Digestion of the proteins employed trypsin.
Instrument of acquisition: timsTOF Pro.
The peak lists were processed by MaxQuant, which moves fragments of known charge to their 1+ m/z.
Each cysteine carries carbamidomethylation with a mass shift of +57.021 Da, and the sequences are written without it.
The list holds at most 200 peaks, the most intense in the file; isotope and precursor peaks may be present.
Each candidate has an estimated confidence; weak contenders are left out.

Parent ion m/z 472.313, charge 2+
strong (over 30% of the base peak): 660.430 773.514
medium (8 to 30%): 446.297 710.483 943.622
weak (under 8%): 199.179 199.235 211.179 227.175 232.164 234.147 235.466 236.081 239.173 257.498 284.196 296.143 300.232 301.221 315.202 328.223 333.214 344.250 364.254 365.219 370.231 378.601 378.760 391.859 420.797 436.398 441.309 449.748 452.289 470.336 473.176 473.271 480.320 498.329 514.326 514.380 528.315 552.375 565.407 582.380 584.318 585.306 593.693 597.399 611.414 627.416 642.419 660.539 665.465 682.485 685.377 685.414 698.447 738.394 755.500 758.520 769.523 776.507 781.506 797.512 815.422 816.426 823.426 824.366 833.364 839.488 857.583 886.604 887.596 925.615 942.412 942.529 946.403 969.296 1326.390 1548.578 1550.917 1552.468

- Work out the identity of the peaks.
  234.147 -> y2+, 333.214 -> y3+, 446.297 -> y4+, 660.430 -> y5+, 773.514 -> y6+, 886.604 -> y7+, 284.196 -> b3+, 498.329 -> b4+, 611.414 -> b5+, 710.483 -> b6+, 797.512 -> b7+, 315.202 -> y3-H2O+, 642.419 -> y5-H2O+, 755.500 -> y6-H2O+, 480.320 -> b4-H2O+, 470.336 -> a4+, 682.485 -> a6+, 769.523 -> a7+, 943.622 -> precursor+, 199.179 -> internal-LI-CO, 227.175 -> internal-LI, 328.223 -> internal-IK[hydroxyisobutyryl], 441.309 -> internal-LIK[hydroxyisobutyryl], 514.326 -> internal-K[hydroxyisobutyryl]LVS

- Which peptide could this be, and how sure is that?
  GLIK[hydroxyisobutyryl]LVSK [probable, 90%]

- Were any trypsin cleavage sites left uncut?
  None.

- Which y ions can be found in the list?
  y2, y3, y4, y5, y6 and y7.

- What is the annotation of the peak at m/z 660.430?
  That peak, m/z 660.430, is y5+: the last 5 residues (KLVSK), charge 1+.

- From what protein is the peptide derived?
  Small ribosomal subunit protein eS25 (Rps25, P62852), residues 95 to 102.